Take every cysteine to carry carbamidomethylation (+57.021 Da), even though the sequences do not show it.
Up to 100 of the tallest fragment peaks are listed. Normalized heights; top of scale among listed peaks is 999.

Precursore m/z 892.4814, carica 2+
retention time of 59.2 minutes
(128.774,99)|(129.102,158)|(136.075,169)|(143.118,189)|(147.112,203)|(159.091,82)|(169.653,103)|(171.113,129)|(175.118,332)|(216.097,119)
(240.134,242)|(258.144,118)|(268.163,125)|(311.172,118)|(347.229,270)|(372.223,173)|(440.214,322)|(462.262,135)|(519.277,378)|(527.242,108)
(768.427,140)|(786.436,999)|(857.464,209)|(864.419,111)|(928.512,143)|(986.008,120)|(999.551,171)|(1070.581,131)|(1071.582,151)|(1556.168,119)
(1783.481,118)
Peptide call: GLSAAGSGIAAAAPGIGDSIK - 0.99
Elemental formula: C76H130N22O27
Precursor error: +0.4 ppm
Intensity explained: 74%
Bond coverage: 11 of 20
Residues whose order the peaks leave open: G1-L2, A4-I9, P14-I16, S19-I20
Matched peaks: [(129.102, "y1-H2O"), (143.118, "a2"), (147.112, "y1"), (171.113, "b2"), (216.097, "internal AGS"), (240.134, "b3-H2O"), (258.144, "b3"), (268.163, "internal PGI"), (311.172, "b4-H2O"), (347.229, "y3"), (440.214, "internal PGIGD"), (462.262, "y4"), (519.277, "y5"), (768.427, "y8-H2O"), (786.436, "y8"), (857.464, "y9"), (928.512, "y10"), (999.551, "y11"), (1070.581, "y12"), (1071.582, "y12 iso1")]

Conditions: Enzyme: trypsin. The instrument in this experiment was Q Exactive; ions were fragmented by HCD.